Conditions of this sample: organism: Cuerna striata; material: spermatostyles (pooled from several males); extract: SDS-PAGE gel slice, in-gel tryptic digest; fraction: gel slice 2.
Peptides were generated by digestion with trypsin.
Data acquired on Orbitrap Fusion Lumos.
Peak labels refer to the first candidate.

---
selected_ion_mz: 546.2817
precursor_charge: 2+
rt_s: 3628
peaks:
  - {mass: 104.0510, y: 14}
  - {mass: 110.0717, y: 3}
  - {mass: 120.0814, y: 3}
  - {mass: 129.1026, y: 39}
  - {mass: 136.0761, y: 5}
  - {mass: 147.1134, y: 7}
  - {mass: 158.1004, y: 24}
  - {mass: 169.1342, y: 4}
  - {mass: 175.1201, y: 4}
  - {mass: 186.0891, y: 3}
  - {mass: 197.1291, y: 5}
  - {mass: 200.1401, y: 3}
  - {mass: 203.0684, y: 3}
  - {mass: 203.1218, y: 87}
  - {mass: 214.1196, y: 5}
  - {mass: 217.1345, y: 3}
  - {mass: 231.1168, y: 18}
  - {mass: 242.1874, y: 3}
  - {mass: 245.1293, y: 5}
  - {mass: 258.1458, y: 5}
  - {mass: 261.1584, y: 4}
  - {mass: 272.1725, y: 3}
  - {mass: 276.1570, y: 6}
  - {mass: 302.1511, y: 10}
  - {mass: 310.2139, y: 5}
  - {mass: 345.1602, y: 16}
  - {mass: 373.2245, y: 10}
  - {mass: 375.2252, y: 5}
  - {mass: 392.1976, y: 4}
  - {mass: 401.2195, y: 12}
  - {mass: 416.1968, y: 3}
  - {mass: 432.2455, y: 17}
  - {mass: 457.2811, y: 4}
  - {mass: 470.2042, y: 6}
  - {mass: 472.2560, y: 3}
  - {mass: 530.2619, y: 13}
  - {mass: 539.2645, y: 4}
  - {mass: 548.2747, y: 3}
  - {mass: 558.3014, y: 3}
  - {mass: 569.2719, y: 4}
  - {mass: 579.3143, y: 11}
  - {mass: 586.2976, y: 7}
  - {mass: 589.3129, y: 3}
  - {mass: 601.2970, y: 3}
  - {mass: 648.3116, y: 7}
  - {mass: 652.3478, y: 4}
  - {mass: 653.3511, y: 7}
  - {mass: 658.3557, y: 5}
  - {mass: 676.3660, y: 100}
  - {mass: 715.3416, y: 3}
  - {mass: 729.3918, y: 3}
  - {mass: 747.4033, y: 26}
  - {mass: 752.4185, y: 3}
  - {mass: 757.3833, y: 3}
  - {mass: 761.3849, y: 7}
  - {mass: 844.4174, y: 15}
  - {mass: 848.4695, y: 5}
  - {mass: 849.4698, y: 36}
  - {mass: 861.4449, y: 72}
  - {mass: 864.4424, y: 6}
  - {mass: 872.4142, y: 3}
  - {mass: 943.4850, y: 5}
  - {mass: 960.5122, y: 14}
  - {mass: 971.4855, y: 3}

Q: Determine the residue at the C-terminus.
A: Lysine, symbol K.

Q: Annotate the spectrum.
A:
* 147.1134 = y(1) +K
* 276.1570 = y(2) +E
* 375.2252 = y(3) +V
* 432.2455 = y(4) +G
* 579.3143 = y(5) +F
* 676.3660 = y(6) +P
* 747.4033 = y(7) +A
* 861.4449 = y(8) +N
* 960.5122 = y(9) +V
* 231.1168 = b(2) +MV
* 345.1602 = b(3) +N
* 416.1968 = b(4) +A
* 129.1026 = y(1)-H2O
* 258.1458 = y(2)-H2O
* 658.3557 = y(6)-H2O
* 729.3918 = y(7)-H2O
* 844.4174 = y(8)-NH3
* 943.4850 = y(9)-NH3
* 203.1218 = a(2)
* 186.0891 = NA internal
* 214.1196 = VN internal
* 217.1345 = PF-CO internal
* 245.1293 = PF internal
* 302.1511 = PFG internal
* 401.2195 = PFGV internal
* 530.2619 = PFGVE internal
* 104.0510 = imm. M
* 120.0814 = imm. F

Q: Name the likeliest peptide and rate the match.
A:
1. MVNAPFGVEK (almost certain)

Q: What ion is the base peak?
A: The peak at m/z 676.3660 belongs to y(6), i.e. the last 6 residues (PFGVEK), charge 1+.

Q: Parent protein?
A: Lysosome-associated membrane glycoprotein 5 (g.24959, A0A1B6G4B3, Cuerna arida), residues 71 to 80.

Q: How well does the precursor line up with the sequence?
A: Theoretical m/z 546.2813; mass error +0.7 ppm.